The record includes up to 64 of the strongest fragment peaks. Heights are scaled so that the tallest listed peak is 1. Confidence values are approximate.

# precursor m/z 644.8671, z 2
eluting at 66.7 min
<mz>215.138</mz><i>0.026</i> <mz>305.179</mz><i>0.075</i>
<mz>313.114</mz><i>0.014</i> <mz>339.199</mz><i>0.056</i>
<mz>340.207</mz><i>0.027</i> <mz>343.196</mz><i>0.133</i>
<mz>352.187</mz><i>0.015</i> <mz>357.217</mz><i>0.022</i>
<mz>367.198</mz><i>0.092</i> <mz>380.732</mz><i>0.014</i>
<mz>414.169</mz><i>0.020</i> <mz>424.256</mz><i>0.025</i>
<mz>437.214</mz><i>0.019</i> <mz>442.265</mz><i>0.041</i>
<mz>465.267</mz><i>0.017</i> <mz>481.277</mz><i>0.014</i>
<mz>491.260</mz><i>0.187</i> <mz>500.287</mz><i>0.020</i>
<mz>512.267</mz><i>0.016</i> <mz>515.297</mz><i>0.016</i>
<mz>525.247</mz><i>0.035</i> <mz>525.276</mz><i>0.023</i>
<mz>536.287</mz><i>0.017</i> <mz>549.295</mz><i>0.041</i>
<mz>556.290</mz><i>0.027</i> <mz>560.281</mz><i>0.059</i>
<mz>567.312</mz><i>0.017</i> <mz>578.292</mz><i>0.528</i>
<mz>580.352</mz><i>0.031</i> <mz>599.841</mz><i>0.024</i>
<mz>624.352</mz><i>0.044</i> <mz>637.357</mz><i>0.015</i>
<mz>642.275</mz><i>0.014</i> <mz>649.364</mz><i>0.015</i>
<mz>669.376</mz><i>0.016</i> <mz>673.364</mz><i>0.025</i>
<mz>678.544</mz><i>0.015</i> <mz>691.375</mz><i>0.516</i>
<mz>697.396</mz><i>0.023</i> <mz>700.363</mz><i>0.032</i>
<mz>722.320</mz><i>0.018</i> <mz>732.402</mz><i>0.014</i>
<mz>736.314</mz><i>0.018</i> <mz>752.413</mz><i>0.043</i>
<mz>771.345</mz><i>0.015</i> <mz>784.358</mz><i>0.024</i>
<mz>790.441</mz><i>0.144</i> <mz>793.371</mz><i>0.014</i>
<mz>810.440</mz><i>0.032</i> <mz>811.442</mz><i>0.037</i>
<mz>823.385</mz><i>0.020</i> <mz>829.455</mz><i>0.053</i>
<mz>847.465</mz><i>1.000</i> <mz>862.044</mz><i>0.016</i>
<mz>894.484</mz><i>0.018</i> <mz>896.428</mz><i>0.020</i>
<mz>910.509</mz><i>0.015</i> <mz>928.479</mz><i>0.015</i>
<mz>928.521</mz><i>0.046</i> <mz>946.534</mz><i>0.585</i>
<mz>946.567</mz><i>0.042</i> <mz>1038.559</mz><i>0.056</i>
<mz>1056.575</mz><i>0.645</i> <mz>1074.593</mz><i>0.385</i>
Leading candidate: TIQVGVISWGTK
Conf.: confident
Also possible: n/a
Molecular formula: C59H97N15O17
Monoisotopic mass: 1287.7187 Da
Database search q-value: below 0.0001
Order taken from the database: T1-I2, G10-K12
Peak labels:
m/z 215.14: b2
m/z 305.18: y3
m/z 343.20: b3
m/z 424.26: b4-18
m/z 442.27: b4
m/z 481.28: b5-18
m/z 491.26: y4
m/z 560.28: y5-18
m/z 578.29: y5
m/z 673.36: y6-18
m/z 691.38: y6
m/z 790.44: y7
m/z 829.46: y8-18
m/z 847.47: y8
m/z 928.52: y9-18
m/z 946.53: y9
m/z 1056.58: y10-18
m/z 1074.59: y10

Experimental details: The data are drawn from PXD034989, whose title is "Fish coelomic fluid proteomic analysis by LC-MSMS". Proteolysis: trypsin. MS/MS acquired on timsTOF Pro.